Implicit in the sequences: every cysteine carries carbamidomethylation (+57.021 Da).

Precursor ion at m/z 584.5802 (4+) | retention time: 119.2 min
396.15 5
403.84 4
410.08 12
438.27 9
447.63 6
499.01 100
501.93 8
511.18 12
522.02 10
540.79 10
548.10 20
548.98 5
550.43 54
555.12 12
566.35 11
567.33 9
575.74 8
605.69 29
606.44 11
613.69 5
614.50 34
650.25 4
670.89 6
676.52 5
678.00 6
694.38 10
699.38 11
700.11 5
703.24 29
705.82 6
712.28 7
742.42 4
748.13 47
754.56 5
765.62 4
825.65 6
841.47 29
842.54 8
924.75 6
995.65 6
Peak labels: 410.08 -> y4 or y12^3; 522.02 -> y10^2; 548.10 -> y16^3; 550.43 -> y11^2; 555.12 -> b10^2; 614.50 -> y12^2; 670.89 -> y13^2; 694.38 -> b6; 699.38 -> y14^2; 703.24 -> y20^3; 748.13 -> y15^2; 841.47 -> b7; 842.54 -> b7+i; 995.65 -> b9
First choice: DIDK[Label:13C(6)15N(2)]TIFPGIQGGPLEHVIAAK[Label:13C(6)15N(2)]
Probability correct: 0.90
Modifications: a heavy SILAC label on K4 and a heavy SILAC label on K22
Monoisotopic mass: 2334.2918 Da
Precursor mass error: -0.1 ppm
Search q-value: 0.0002
Source protein: Serine hydroxymethyltransferase (glyA, A6QIV7)
Location: 245-266
Species: Staphylococcus aureus
Order not shown by the fragments: D1-I2, D3-I6, G13-K22

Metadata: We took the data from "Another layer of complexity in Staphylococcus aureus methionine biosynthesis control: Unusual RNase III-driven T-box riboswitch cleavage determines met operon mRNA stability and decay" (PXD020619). Origin (species): Staphylococcus aureus subsp. aureus str. Newman. The protease used was trypsin. Fragmentation technique: CID. Fragment tolerance: 0.5 m/z.